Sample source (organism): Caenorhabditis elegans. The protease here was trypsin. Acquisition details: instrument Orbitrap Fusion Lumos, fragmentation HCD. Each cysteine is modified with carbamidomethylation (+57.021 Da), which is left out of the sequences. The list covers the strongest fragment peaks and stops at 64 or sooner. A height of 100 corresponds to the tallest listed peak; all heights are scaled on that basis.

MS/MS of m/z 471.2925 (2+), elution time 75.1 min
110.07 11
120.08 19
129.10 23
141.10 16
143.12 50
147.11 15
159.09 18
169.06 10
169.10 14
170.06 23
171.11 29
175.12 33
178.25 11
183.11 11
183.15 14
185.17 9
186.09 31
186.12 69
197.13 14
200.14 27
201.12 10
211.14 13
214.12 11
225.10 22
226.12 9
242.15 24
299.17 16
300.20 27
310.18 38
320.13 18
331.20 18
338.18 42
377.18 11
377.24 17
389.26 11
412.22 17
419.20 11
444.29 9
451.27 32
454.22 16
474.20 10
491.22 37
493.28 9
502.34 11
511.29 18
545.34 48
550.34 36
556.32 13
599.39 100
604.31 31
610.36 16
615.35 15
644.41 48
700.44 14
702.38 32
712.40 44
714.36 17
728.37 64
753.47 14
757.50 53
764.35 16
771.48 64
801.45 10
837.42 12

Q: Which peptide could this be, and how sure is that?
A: GIATPIITR
How sure: 99%

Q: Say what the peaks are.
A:
143.12,a(2)
171.11,b(2)
175.12,y(1)
242.15,b(3)
300.20,y(5)^2
377.24,y(7)-H2O^2
502.34,y(4)
599.39,y(5)
700.44,y(6)
753.47,y(7)-H2O
771.48,y(7)

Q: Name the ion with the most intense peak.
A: Ion: y(5). m/z: 599.39. Corresponds to the last 5 residues (PIITR), charge 1+.